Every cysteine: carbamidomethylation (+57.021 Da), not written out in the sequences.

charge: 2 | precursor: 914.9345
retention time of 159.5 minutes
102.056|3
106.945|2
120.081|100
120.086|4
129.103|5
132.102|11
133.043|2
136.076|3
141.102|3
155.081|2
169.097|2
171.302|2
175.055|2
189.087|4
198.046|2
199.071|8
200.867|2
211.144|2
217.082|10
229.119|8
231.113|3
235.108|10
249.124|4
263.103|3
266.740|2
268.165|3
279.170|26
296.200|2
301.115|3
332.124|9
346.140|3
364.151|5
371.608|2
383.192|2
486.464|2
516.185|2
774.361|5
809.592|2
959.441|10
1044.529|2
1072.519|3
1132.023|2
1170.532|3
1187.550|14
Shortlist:
- KLDTNSDGQLDFSEFL | 90%
Elemental formula: C80H121N19O30
Precursor mass error: +1.0 ppm
Intensity explained: 77%
From protein: Protein S100-A11 (S100A11, P31949)
Cleavage: one end was not made by the enzyme
Peak annotations: 102.056 immonium E, 120.081 immonium F, 132.102 y1+, 189.087 int DT-CO, 199.071 int DT-H2O, 217.082 int DT, 229.119 int LD, 235.108 int FS, 263.103 int DF, 279.170 y2+, 301.115 int DGQ, 346.140 int FSE-H2O, 364.151 int FSE, 774.361 b7+, 959.441 b9+, 1044.529 a10+, 1072.519 b10+, 1170.532 y10+, 1187.550 b11+

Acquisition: The sample analysed here came from Homo sapiens. Sample conditions: material: brain microvessels; extract: tryptic peptides (FASP). Proteolysis: trypsin. Measured on Q Exactive HF (HCD).